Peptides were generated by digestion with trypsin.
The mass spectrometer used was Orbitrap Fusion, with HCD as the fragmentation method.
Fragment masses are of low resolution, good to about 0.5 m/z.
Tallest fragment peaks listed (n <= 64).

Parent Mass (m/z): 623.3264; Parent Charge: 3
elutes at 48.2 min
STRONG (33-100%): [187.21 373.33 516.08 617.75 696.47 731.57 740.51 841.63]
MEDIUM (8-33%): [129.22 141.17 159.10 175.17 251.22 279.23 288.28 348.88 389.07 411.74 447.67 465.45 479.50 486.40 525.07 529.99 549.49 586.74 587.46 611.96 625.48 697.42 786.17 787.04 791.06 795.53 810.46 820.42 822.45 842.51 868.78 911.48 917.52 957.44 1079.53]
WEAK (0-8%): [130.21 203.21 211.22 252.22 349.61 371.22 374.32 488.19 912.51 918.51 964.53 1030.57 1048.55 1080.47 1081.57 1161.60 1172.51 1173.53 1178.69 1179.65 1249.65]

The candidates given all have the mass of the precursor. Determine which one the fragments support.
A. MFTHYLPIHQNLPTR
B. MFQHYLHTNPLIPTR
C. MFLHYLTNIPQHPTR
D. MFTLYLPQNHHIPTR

The peptide is MFQHYLHTNPLIPTR (B). The counts of b and y ions that match are 7 for A, 21 for B, 6 for C and 7 for D.

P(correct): 0.99
Peak labels: 175.17 y1 +R; 373.33 y3 +PT; 187.21 y3^2; 486.40 y4 +I; 696.47 y6 +PL; 348.88 y6^2; 810.46 y7 +N; 911.48 y8 +T; 1048.55 y9 +H; 525.07 y9^2; 1161.60 y10 +L; 731.57 y12^2 +HY; 488.19 y12^3; 795.53 y13^2 +Q; 279.23 b2 +MF; 820.42 b6; 957.44 b7 +H; 479.50 b7^2; 529.99 b8^2 +T; 1172.51 b9 +N; 586.74 b9^2; 516.08 y9-18^2; 389.07 b3-18; 251.22 a2; 617.75 precursor-18^3; 374.32 y3 iso1; 697.42 y6 iso1; 912.51 y8 iso1; 1173.53 b9 iso1